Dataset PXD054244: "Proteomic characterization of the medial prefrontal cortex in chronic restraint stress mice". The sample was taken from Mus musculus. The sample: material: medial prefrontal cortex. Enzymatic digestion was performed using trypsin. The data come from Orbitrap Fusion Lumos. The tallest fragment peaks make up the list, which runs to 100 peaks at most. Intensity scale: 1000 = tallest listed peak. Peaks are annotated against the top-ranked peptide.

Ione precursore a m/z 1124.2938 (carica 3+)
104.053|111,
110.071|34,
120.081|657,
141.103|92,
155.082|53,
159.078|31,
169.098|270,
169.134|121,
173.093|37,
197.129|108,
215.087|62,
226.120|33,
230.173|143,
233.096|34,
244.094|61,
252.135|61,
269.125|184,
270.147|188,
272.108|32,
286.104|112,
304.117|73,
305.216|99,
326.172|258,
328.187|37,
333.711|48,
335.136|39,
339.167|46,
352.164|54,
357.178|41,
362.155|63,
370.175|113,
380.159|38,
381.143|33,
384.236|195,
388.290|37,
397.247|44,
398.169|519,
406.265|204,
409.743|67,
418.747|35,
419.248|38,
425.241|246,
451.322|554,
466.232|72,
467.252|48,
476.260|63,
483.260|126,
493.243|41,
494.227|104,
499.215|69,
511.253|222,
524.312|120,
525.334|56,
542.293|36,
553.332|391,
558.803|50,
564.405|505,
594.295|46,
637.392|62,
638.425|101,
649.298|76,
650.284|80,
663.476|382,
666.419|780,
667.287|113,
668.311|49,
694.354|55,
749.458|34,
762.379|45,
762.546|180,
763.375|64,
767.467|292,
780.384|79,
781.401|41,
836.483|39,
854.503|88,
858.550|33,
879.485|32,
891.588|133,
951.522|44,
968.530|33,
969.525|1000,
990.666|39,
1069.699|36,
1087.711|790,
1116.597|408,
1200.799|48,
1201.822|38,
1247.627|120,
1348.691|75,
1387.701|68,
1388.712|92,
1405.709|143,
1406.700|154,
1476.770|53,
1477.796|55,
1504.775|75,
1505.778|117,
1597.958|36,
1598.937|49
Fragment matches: 969.525 = b6, 1087.711 = y7, 666.419 = b3, 120.081 = F immonium, 451.322 = y1, 398.169 = internal PGNE, 564.405 = y2, 1116.597 = b7, 553.332 = b2, 663.476 = y3, 767.467 = b4, 169.098 = internal PA, 326.172 = internal PVE, 425.241 = internal PVEV, 511.253 = internal PGNEI, 406.265 = b1, 270.147 = internal PAT, 269.125 = internal PGN, 762.546 = y4, 1406.700 = b10+i, 1405.709 = b10, 891.588 = y5, 169.134 = internal VP-CO, 524.312 = internal PVEVV, 1247.627 = b8, 1505.778 = b11+i, 370.175 = internal TPGN, 286.104 = internal TSD-H2O, 104.053 = M immonium, 197.129 = internal VP, 638.425 = a3, 305.216 = whole tag, 1388.712 = b10-H2O+i, 141.103 = internal PA-CO, 854.503 = b5, 1504.775 = b11, 1348.691 = b9, 304.117 = internal TSD, 1387.701 = b10-H2O, 215.087 = internal MT-H2O, 637.392 = internal PVEVVL, 244.094 = internal NE, 252.135 = internal PAT-H2O, 525.334 = a2, 155.082 = internal PG, 1200.799 = y8, 339.167 = internal NEI-H2O, 951.522 = b6-H2O, 357.178 = internal NEI, 836.483 = b5-H2O, 990.666 = y6, 328.187 = internal VEV, 173.093 = internal AT, 1597.958 = y12, 1069.699 = y7-H2O, 233.096 = internal MT, 749.458 = b4-H2O, 159.078 = internal TG
Match: (+304.21)-TFITSDFMTGVPATPGNEIPVEVVLK(+304.21) (0.99)
Modifications: a TMTpro tag on the N-terminus and a TMTpro tag on K26
Precursor error: +6.1 ppm
Intensity explained: 82%
Protein: GMP synthase [glutamine-hydrolyzing] (Gmps, Q3THK7)
Position in protein: 639-664
Measured neutral mass: 3369.860 Da
Order not shown by the fragments: P12-T14, P15-E18